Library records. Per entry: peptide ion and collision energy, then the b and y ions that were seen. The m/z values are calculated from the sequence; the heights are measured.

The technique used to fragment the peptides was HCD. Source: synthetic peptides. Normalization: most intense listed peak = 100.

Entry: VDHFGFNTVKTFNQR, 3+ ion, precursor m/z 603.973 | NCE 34
175.119 12 y1
215.103 2 b2
303.178 4 y2
352.162 36 b3
352.164 36 b6(2+)
397.219 19 y6(2+)
417.220 12 y3
459.709 2 b8(2+)
499.230 6 b4
554.299 8 y9(2+)
556.251 6 b5
564.289 34 y4
627.833 6 y10(2+)
656.344 26 y11(2+)
665.337 99 y5
703.320 8 b6
729.878 38 y12(2+)
793.432 100 y6
798.408 9 y13(2+)
817.363 13 b7
892.500 23 y7
918.410 14 b8
993.548 9 y8
1107.591 5 y9
1311.680 5 y11

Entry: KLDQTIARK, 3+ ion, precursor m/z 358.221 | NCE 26
147.113 13 y1
357.213 15 b3
374.251 100 y3
472.780 30 y8(2+)
487.335 33 y4
586.320 22 b5
588.383 15 y5

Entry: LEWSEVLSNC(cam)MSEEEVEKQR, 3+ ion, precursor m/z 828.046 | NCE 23
175.119 5 y1
243.134 49 b2
429.213 15 b3
516.245 8 b4
645.288 19 b5
744.356 18 b6
769.832 29 y12(2+)
813.348 100 y13(2+)
857.440 17 b7
869.890 89 y14(2+)
919.425 80 y15(2+)
983.946 42 y16(2+)
1027.462 75 y17(2+)
1120.502 81 y18(2+)